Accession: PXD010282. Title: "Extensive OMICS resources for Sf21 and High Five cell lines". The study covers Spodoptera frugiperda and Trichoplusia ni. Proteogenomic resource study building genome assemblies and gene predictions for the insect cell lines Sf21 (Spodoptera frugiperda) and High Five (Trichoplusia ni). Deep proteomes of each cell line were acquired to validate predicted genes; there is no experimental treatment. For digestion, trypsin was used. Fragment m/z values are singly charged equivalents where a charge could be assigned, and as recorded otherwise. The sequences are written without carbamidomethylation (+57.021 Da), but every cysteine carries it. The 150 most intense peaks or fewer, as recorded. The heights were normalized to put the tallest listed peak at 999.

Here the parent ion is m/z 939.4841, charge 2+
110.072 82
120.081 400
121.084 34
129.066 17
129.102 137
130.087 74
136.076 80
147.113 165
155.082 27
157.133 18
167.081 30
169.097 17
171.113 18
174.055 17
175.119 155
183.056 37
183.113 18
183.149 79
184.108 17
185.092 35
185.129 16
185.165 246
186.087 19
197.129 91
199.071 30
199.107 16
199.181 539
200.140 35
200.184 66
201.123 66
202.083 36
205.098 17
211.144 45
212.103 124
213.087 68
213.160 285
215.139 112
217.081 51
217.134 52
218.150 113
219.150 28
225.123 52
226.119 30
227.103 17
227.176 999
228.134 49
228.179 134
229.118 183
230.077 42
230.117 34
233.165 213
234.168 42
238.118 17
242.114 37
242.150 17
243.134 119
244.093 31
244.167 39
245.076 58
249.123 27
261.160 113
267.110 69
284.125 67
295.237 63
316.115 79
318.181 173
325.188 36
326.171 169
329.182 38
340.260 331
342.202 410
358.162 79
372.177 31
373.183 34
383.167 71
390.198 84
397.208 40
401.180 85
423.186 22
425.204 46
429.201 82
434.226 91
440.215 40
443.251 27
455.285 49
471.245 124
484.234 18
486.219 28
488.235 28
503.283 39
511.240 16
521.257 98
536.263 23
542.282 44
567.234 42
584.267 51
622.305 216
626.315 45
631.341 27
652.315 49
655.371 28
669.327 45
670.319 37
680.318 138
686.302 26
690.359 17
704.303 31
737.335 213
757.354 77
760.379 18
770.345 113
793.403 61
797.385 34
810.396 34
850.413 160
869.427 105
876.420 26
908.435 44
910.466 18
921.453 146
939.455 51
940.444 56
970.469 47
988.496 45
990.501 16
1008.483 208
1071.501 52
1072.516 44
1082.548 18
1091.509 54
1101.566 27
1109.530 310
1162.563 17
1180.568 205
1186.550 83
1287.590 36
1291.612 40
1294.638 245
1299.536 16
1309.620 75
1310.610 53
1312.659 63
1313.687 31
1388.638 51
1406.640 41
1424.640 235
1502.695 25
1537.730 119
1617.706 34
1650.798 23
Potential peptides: {"IVEIEPDATLQMIYDK": 0.90}
Share of listed intensity explained: 16% | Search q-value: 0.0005 | Stretches of unproven order: I1-V2, P6-D7, A8-T9, M12-I13, Y14-D15
Fragment annotation: 129.102 y1-H2O, 130.087 y1-NH3, 136.076 imm Y, 147.113 y1, 185.165 a2, 213.160 b2, 342.202 b3, 425.204 y3, 455.285 b4, 521.257 y4-NH3, 669.327 y5, 797.385 y6, 910.466 y7, 1082.548 y9, 1294.638 y11, 1406.640 y12-NH3
Probable second peptide in the scan: ILLLDEATSALDTSSEAK/2 at m/z 938.99, with 218.150 y2, 227.176 b2, 340.260 b3, 434.226 y4, 622.305 y6, 737.335 y7, 850.413 y8, 921.453 y9, 1008.483 y10, 1109.530 y11, 1180.568 y12, 1309.620 y13, 1424.640 y14, 1537.730 y15, 1650.798 y16